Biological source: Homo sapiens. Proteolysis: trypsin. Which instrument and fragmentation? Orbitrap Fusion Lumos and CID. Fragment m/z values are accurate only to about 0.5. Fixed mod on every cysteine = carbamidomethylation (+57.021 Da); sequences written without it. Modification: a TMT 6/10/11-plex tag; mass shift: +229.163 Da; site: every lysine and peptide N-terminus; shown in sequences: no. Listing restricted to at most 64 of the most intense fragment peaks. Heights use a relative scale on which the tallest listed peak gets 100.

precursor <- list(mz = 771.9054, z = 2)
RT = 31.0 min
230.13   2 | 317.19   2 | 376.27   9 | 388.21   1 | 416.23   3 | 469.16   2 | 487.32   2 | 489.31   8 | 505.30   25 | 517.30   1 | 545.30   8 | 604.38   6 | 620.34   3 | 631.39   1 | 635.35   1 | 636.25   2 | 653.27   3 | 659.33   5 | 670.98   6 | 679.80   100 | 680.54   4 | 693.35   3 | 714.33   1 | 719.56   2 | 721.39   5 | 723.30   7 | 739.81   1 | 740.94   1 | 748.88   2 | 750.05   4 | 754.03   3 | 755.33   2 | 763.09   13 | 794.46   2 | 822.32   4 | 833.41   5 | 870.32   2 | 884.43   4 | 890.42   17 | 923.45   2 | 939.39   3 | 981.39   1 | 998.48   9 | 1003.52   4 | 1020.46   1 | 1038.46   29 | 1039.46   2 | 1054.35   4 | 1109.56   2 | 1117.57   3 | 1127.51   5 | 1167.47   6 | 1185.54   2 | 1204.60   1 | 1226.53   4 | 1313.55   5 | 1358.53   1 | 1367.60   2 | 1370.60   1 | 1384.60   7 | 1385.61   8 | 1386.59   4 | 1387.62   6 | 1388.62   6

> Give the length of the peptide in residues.
9 residues in total.

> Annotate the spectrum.
376.27 -> y1 | 505.30 -> y2 | 620.34 -> y3 | 721.39 -> y4 | 884.43 -> y5 | 998.48 -> y6 | 1127.51 -> y7 | 1226.53 -> y8 | 317.19 -> b1 | 416.23 -> b2 | 545.30 -> b3 | 659.33 -> b4 | 822.32 -> b5 | 923.45 -> b6 | 1038.46 -> b7 | 1167.47 -> b8 | 487.32 -> y2-H2O | 1020.46 -> b7-H2O | 388.21 -> a2 | 517.30 -> a3 | 763.09 -> prec-H2O++ | 1039.46 -> b7 isotope

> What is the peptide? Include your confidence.
1. SVENYTDEK (0.99)